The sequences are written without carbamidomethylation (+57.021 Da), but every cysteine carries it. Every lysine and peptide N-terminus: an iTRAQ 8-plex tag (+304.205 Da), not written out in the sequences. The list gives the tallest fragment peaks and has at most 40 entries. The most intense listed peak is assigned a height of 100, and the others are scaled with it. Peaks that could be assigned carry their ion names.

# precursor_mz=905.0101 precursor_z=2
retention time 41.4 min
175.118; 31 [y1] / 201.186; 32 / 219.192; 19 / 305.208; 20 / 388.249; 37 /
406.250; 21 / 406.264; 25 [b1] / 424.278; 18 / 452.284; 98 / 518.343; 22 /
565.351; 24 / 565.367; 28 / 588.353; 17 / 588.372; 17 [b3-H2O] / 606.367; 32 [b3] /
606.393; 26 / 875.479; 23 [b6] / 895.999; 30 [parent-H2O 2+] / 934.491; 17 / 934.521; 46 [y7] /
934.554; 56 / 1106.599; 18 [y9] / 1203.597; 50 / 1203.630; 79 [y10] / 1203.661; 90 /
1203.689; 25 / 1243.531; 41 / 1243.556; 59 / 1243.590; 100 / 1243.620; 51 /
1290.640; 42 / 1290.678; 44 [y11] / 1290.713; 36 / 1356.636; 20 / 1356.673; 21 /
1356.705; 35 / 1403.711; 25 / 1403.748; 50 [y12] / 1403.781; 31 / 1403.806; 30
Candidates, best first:
* TLSPGDQLYEIIR | firm, 99%
Chemical formula: C74[13C]7H133N20[15N]O25
Precursor mass error: +3.9 ppm
Share of listed intensity explained: 27%
Bonds covered: 6 of 12
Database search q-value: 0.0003
Organism: Felis catus

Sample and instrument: Sample origin: Felis catus. Sample details: time: 7 days post-infection. Proteins were proteolysed with trypsin. Tandem mass spectra were obtained on TripleTOF 5600.